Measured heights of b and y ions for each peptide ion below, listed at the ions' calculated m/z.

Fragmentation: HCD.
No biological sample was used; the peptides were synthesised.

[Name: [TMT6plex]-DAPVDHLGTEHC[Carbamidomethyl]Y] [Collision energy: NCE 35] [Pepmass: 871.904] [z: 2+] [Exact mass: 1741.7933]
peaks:
342.112 = 200 [y(2)]
345.197 = 500 [b(1)]
416.234 = 340 [b(2)]
432.724 = 390 [b(6)^2]
479.171 = 290 [y(3)]
489.266 = 100 [b(7)^2]
513.287 = 30 [b(3)]
517.777 = 180 [b(8)^2]
568.301 = 90 [b(9)^2]
612.355 = 140 [b(4)]
632.822 = 210 [b(10)^2]
701.352 = 150 [b(11)^2]
727.382 = 1000 [b(5)]
766.282 = 140 [y(6)]
781.367 = 80 [b(12)^2]
864.441 = 330 [b(6)]
879.367 = 70 [y(7)]
977.525 = 110 [b(7)]
1016.425 = 80 [y(8)]
1034.547 = 50 [b(8)]
1264.637 = 100 [b(10)]
1398.611 = 50 [y(12)]

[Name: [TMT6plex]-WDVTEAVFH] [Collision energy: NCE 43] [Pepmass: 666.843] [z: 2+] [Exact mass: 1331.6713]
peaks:
156.077 = 1000 [y(1)]
303.145 = 110 [y(2)]
416.250 = 70 [b(1)]
531.276 = 380 [b(2)]
630.345 = 160 [b(3)]
731.393 = 180 [b(4)]
860.435 = 530 [b(5)]
931.472 = 300 [b(6)]
1030.541 = 30 [b(7)]

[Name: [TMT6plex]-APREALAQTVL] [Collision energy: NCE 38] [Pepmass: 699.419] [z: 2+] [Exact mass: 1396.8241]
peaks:
132.102 = 30 [y(1)]
231.170 = 90 [y(2)]
301.207 = 160 [b(1)]
332.218 = 10 [y(3)]
377.724 = 40 [b(5)^2]
434.266 = 80 [b(6)^2]
469.785 = 160 [b(7)^2]
533.814 = 740 [b(8)^2]
584.338 = 1000 [b(9)^2]
633.872 = 350 [b(10)^2]
683.404 = 10 [b(4)]
754.441 = 20 [b(5)]
867.525 = 50 [b(6)]
938.562 = 110 [b(7)]
1066.621 = 130 [b(8)]
1097.631 = 100 [y(10)]
1167.668 = 100 [b(9)]

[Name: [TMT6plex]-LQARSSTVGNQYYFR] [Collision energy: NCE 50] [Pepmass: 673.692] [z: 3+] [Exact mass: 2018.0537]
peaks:
175.119 = 1000 [y(1)]
322.187 = 180 [y(2)]
343.254 = 720 [b(1)]
349.729 = 90 [b(4)^2]
393.245 = 30 [b(5)^2]
436.761 = 50 [b(6)^2]
471.313 = 740 [b(2)]
485.251 = 160 [y(3)]
487.285 = 150 [b(7)^2]
536.819 = 90 [b(8)^2]
542.350 = 270 [b(3)]
565.330 = 170 [b(9)^2]
622.351 = 170 [b(10)^2]
648.314 = 110 [y(4)]
686.381 = 50 [b(11)^2]
698.451 = 40 [b(4)]
776.373 = 50 [y(5)]
947.437 = 130 [y(7)]
973.563 = 50 [b(7)]
1046.505 = 70 [y(8)]
1129.653 = 30 [b(9)]
1147.553 = 40 [y(9)]
1243.696 = 50 [b(10)]
1321.617 = 40 [y(11)]

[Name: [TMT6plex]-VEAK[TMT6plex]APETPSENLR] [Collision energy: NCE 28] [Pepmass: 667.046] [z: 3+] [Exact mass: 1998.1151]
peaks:
175.119 = 320 [y(1)]
288.203 = 40 [y(2)]
329.239 = 240 [b(1)]
358.190 = 30 [y(6)^2]
402.246 = 270 [y(3)]
443.792 = 390 [b(4)^2]
458.281 = 190 [b(2)]
479.310 = 1000 [b(5)^2]
521.762 = 60 [y(9)^2]
527.837 = 60 [b(6)^2]
529.318 = 50 [b(3)]
531.289 = 10 [y(4)]
557.280 = 10 [y(10)^2]
592.358 = 660 [b(7)^2]
618.321 = 20 [y(5)]
642.882 = 460 [b(8)^2]
715.373 = 110 [y(6)]
734.924 = 50 [b(10)^2]
735.909 = 50 [y(11)^2]
771.428 = 130 [y(12)^2]
799.445 = 180 [b(11)^2]
816.421 = 120 [y(7)]
835.949 = 150 [y(13)^2]
856.467 = 160 [b(12)^2]
913.009 = 120 [b(13)^2]
957.613 = 20 [b(5)]
1042.516 = 120 [y(9)]
1113.553 = 20 [y(10)]

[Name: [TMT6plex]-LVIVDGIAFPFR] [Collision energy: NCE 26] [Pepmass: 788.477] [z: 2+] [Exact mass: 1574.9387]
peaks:
175.119 = 60 [y(1)]
343.254 = 370 [b(1)]
419.240 = 60 [y(3)]
442.323 = 280 [b(2)]
555.407 = 210 [b(3)]
654.475 = 300 [b(4)]
769.502 = 1000 [b(5)]
807.451 = 1000 [y(7)]
922.478 = 380 [y(8)]
1021.547 = 200 [y(9)]
1134.631 = 300 [y(10)]
1157.713 = 200 [b(9)]
1233.699 = 220 [y(11)]

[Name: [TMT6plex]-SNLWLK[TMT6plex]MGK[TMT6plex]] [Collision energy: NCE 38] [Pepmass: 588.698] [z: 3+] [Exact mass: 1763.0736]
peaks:
317.202 = 330 [b(1)]
376.276 = 390 [y(1)]
431.245 = 620 [b(2)]
433.297 = 900 [y(2)]
461.301 = 590 [y(4)^2]
517.843 = 580 [y(5)^2]
544.329 = 910 [b(3)]
564.338 = 1000 [y(3)]
600.879 = 950 [b(6)^2]
610.883 = 620 [y(6)^2]
666.399 = 310 [b(7)^2]
667.425 = 360 [y(7)^2]
694.910 = 230 [b(8)^2]
724.447 = 400 [y(8)^2]
730.409 = 620 [b(4)]
843.493 = 400 [b(5)]
921.596 = 210 [y(4)]
1034.680 = 140 [y(5)]

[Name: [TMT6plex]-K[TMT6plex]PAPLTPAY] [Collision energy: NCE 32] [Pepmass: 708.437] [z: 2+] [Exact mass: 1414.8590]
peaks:
182.081 = 40 [y(1)]
253.118 = 90 [y(2)]
350.171 = 490 [y(3)]
426.789 = 80 [b(4)^2]
451.219 = 90 [y(4)]
483.331 = 660 [b(5)^2]
533.855 = 1000 [b(6)^2]
582.381 = 30 [b(7)^2]
587.428 = 610 [b(1)]
617.900 = 240 [b(8)^2]
661.356 = 30 [y(6)]
684.481 = 30 [b(2)]
755.518 = 210 [b(3)]
829.445 = 30 [y(8)]
852.571 = 10 [b(4)]
965.655 = 190 [b(5)]
1066.703 = 330 [b(6)]

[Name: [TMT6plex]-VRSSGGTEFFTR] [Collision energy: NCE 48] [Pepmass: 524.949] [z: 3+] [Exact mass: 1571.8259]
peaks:
175.119 = 1000 [y(1)]
243.174 = 210 [b(2)^2]
276.167 = 240 [y(2)]
286.690 = 40 [b(3)^2]
329.239 = 330 [b(1)]
358.716 = 20 [b(5)^2]
387.227 = 70 [b(6)^2]
423.235 = 280 [y(3)]
437.751 = 180 [b(7)^2]
485.340 = 30 [b(2)]
502.272 = 620 [b(8)^2]
570.303 = 380 [y(4)]
575.806 = 40 [b(9)^2]
699.346 = 140 [y(5)]
699.864 = 10 [b(11)^2]
716.425 = 10 [b(5)]
773.447 = 20 [b(6)]
800.394 = 40 [y(6)]
874.494 = 40 [b(7)]
914.437 = 50 [y(8)]
1001.469 = 30 [y(9)]
1003.537 = 120 [b(8)]
1088.501 = 60 [y(10)]
1150.605 = 10 [b(9)]